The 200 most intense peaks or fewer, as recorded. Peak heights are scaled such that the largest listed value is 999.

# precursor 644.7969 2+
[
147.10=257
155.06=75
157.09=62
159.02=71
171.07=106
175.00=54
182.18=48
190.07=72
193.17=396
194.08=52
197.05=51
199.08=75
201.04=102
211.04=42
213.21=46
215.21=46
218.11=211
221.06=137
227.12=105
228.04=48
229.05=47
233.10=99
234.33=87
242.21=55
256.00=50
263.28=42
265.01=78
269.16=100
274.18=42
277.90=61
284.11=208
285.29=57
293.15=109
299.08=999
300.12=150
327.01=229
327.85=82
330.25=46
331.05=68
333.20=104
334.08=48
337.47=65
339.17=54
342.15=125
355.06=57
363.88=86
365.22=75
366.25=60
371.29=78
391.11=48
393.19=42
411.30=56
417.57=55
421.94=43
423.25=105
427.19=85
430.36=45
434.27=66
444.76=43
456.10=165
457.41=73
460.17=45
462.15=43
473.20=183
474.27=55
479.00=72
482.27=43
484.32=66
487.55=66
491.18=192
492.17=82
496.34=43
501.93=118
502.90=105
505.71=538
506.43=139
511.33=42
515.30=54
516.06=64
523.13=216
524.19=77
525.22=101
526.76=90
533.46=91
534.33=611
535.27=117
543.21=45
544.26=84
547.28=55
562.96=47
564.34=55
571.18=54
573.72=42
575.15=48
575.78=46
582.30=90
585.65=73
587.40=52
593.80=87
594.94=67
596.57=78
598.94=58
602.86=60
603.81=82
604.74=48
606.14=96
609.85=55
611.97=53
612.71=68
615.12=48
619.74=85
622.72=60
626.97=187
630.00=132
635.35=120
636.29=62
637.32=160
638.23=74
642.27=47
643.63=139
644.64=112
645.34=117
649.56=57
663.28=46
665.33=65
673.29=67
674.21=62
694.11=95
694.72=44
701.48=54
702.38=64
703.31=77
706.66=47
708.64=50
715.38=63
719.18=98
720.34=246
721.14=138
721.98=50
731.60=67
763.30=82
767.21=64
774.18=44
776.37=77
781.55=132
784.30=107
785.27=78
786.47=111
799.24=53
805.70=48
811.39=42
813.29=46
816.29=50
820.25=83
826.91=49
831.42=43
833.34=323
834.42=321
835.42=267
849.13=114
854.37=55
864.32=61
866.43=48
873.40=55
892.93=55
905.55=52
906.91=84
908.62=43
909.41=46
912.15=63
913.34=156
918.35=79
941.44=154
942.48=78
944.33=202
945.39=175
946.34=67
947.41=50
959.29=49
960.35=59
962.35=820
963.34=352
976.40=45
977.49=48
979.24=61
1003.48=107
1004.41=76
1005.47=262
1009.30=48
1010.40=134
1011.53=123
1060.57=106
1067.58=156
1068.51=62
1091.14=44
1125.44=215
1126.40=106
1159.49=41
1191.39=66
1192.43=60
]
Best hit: YYELNDGTWK, confident
Monoisotopic mass: 1287.5772 Da; Error: +1.6 ppm; Backbone bonds with an ion: 9 of 9; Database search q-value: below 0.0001; Protein: Lipoprotein (HMPREF0389_00872, D6GQ97); Organism: Filifactor alocis; Residues the ladder does not order: none
Identified fragments:
ion	m/z
y1	147.10
immonium W	159.02
a2	299.08
b2	327.01
y2	333.20
y3	434.27
b3	456.10
y4	491.18
y4 M+1	492.17
y5	606.14
y6	720.34
y6 M+1	721.14
y7-NH3	816.29
y7	833.34
y8	962.35
y8 M+1	963.34
y9	1125.44
y9 M+1	1126.40

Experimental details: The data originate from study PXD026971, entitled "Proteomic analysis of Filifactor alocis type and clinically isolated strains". Species: Filifactor alocis. Experimental condition: material: cells; medium: fastidious anaerobe agar; time: 3 days; extract: tryptic digest (PreOmics iST). The peptides come from proteins digested with trypsin. Tandem mass spectra were obtained on Orbitrap Fusion by means of HCD fragmentation. Fragments were measured at unit resolution, so match them within 0.5 m/z.